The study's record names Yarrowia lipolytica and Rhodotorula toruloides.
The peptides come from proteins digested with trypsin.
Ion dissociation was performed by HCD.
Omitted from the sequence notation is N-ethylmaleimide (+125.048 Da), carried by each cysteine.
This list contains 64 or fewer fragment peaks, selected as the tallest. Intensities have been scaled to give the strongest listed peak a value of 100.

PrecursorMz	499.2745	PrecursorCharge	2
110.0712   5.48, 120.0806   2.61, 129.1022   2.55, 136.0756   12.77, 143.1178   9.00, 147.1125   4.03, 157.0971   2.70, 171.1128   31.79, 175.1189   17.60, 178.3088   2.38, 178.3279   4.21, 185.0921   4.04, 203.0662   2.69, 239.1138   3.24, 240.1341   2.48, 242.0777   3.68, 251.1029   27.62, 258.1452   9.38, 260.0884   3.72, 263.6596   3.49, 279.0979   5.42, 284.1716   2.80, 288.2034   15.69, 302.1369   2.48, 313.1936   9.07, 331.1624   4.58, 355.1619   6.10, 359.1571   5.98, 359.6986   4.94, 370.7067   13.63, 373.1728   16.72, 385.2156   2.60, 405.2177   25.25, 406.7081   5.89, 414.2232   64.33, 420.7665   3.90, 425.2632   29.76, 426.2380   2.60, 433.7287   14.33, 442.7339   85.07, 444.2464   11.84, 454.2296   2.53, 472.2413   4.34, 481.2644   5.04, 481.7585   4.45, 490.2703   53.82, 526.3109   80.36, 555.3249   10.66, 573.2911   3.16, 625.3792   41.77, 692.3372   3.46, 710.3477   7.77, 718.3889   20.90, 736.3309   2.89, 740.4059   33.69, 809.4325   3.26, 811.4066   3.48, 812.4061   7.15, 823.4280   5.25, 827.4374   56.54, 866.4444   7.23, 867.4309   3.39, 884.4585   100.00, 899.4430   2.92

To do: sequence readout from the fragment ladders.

Given a precursor m/z of 499.2745 and a charge of 2+, the neutral mass equals 996.534 Da.

y ladder, read from the C-terminal end, beginning with water plus a proton (19.018):
y1 175.1189: +156.1011 = R
y2 288.2034: +113.0845 = L/I
y3 425.2632: +137.0598 = H
y4 526.3109: +101.0477 = T
y5 625.3792: +99.0683 = V
y6 740.4059: +115.0267 = D
y7 827.4374: +87.0315 = S
y8 884.4585: +57.0211 = G
Mass difference, last y ion to MH+: 113.08 = L/I

b-ion series, N-terminus onward, starting at 1.007 (a proton):
b2 171.1128: +170.1055 = a gap that may be A + V, or G + L/I (this step gives no order)
b3 258.1452: +87.0324 = S
b4 373.1728: +115.0276 = D
b5 472.2413: +99.0685 = V
b6 573.2911: +101.0498 = T
b7 710.3477: +137.0566 = H
b8 823.4280: +113.0803 = L/I
Interval from the last b ion to the full peptide (MH+ less H2O): 156.10 = R

Result: LGSDVTHLR, 996.535 Da (calculated). Telling L from I takes more than these masses.

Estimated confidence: confident, 99%
Fragment assignments: [(110.0712, "imm. H"), (143.1178, "a2"), (171.1128, "b2"), (175.1189, "y1"), (203.0662, "int(SD)"), (239.1138, "int(TH)"), (240.1341, "b3-H2O"), (242.0777, "int(GSD-H2O)"), (258.1452, "b3"), (260.0884, "int(GSD)"), (263.6596, "y4(2+)"), (288.2034, "y2"), (302.1369, "int(SDV)"), (313.1936, "y5(2+)"), (355.1619, "b4-H2O"), (359.1571, "int(GSDV)"), (370.7067, "y6(2+)"), (373.1728, "b4"), (405.2177, "y7-H2O(2+)"), (414.2232, "y7(2+)"), (425.2632, "y3"), (433.7287, "y8-H2O(2+)"), (442.7339, "y8(2+)"), (444.2464, "a5"), (454.2296, "b5-H2O"), (472.2413, "b5"), (490.2703, "precursor-H2O(2+)"), (526.3109, "y4"), (573.2911, "b6"), (625.3792, "y5"), (692.3372, "b7-H2O"), (710.3477, "b7"), (740.4059, "y6"), (809.4325, "y7-H2O"), (823.4280, "b8"), (827.4374, "y7"), (866.4444, "y8-H2O"), (867.4309, "y8-NH3"), (884.4585, "y8")]